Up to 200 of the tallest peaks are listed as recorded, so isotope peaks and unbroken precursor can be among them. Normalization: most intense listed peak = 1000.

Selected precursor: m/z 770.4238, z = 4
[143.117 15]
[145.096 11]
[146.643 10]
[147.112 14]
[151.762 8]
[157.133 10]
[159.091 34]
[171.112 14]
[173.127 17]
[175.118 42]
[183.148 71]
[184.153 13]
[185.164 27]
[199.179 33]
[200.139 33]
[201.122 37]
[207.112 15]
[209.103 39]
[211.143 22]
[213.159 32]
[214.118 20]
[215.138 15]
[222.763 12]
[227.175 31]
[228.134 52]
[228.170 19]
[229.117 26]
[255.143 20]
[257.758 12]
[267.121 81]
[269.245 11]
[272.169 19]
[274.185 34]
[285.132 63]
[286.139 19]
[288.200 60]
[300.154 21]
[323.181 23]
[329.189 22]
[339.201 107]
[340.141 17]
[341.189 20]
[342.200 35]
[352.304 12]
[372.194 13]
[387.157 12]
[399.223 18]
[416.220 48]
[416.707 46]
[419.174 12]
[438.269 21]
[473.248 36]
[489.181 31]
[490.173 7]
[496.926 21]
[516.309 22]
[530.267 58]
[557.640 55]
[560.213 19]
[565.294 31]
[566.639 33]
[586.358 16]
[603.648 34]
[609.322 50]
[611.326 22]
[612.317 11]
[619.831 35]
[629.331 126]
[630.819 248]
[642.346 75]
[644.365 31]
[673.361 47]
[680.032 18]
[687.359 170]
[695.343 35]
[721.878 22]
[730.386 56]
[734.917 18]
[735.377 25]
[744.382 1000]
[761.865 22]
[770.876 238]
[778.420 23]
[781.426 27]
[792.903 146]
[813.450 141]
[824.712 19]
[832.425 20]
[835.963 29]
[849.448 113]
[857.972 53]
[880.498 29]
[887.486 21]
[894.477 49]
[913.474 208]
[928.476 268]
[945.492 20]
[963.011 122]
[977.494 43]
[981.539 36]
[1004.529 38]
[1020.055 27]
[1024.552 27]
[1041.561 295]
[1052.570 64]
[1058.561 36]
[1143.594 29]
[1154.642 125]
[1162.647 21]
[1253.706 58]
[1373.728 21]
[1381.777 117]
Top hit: HAMEIIHLLSDLNPIQVIIDAIVNSGPR (prob. 99%)
Modified residues: none | Formula: C137H228N38O40S | Calculated mass: 3077.6696 Da | Mass error: -1.1 ppm | Intensity explained: 71% | Bonds covered: 22 of 27 | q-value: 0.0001 | Order taken from the database: H1-A2, E4-I6, S10-D11, A21-I22
Fragment matches: internal LS-CO (173.127), y1 (175.118), internal PI-CO (183.148), internal PI-CO isotope (184.153), internal VI-CO (185.164), internal II-CO (199.179), internal LN-CO (200.139), internal LS (201.122), b2 (209.103), internal PI (211.143), internal VI (213.159), internal VN (214.118), internal II (227.175), internal LN (228.134), internal DL (229.117), y2-NH3 (255.143), y2 (272.169), internal IDA (300.154), y3 (329.189), internal PIQ (339.201), b3 (340.141), internal IID (342.200), internal DAIV (399.223), y4 (416.220), b7++ (416.707), internal LNPI (438.269), b8++ (473.248), y5 (530.267), b15+++ (566.639), b16+++ (609.322), y6-H2O (611.326), y6 (629.331), b11++ (630.819), b17+++ (642.346), b18+++ (680.032), b12++ (687.359), b6 (695.343), b13-H2O++ (735.377), b13++ (744.382), b14++ (792.903), y8 (813.450), b15++ (849.448), b16++ (913.474), y9 (928.476), b8 (945.492), b17++ (963.011), y10-NH3 (1024.552), y10 (1041.561), b9 (1058.561), y11 (1154.642), y12 (1253.706), b12 (1373.728), y13 (1381.777)

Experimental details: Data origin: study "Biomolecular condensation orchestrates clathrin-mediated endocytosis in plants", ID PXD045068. Source species: Arabidopsis thaliana. Sample conditions: strain: PSB-D; material: cell suspension culture. Peptides were generated by digestion with trypsin. Instrument | Q Exactive.